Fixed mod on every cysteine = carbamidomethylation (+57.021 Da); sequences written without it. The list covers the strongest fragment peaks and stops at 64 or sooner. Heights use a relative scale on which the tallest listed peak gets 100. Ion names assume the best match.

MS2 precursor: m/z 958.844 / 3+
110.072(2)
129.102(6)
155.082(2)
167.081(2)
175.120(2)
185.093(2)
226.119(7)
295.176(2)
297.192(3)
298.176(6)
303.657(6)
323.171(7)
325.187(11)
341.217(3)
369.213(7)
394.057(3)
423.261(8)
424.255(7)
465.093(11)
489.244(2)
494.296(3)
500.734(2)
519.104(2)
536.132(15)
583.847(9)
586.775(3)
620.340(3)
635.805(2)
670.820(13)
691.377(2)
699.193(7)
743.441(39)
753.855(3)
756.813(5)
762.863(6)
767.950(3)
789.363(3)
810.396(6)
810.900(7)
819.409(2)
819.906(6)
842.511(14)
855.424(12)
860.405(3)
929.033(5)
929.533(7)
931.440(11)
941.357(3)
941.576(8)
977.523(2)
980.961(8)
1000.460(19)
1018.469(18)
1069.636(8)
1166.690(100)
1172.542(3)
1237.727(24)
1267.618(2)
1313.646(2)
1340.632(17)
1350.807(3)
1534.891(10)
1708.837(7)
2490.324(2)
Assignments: 175.120 is y1 +R, 743.441 is y7, 842.511 is y8 +V, 941.576 is y9 +V, 1069.636 is y11 +GA, 1166.690 is y12 +P, 583.847 is y12++, 1237.727 is y13 +A, 1350.807 is y14 +L, 1534.891 is y16 +PS, 767.950 is y16++, 929.033 is y20++, 789.363 is b7, 860.405 is b8 +A, 931.440 is b9 +A, 1018.469 is b10 +S, 1172.542 is b12 +PG, 586.775 is b12++, 1340.632 is b14 +PA, 670.820 is b14++, 762.863 is b16++ +PS, 819.409 is b17++ +L, 1708.837 is b18 +A, 1000.460 is b10-H2O, 500.734 is b10-H2O++, 753.855 is b16-H2O++, 810.396 is b17-H2O++, 155.082 is internal-PG, 167.081 is internal-SP-H2O, 185.093 is internal-SP, 226.119 is internal-GPA, 298.176 is internal-PSL, 323.171 is internal-PGPA, 325.187 is internal-PGAV, 369.213 is internal-APSL, 424.255 is internal-PGAVV, 110.072 is immonium H, 810.900 is b17-H2O++ iso1, 929.533 is y20++ iso1
Rank 1: HLHSGQEAASPGPAPSLAPGAVVPTSVIAR
Estimated probability: 90%
Could also be: none
Chemical formula: C126H204N38O39 | Monoisotopic mass: 2873.5148 Da

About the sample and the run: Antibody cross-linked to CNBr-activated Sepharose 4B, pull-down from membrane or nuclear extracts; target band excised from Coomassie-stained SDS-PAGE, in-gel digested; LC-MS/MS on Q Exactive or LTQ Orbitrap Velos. The sample: material: SDS-PAGE gel band of immunoprecipitate; treatment: immunoprecipitation with monoclonal antibody; extract: antibody pull-down, in-gel digest. Cleavage enzyme: trypsin. The fragments were produced by HCD.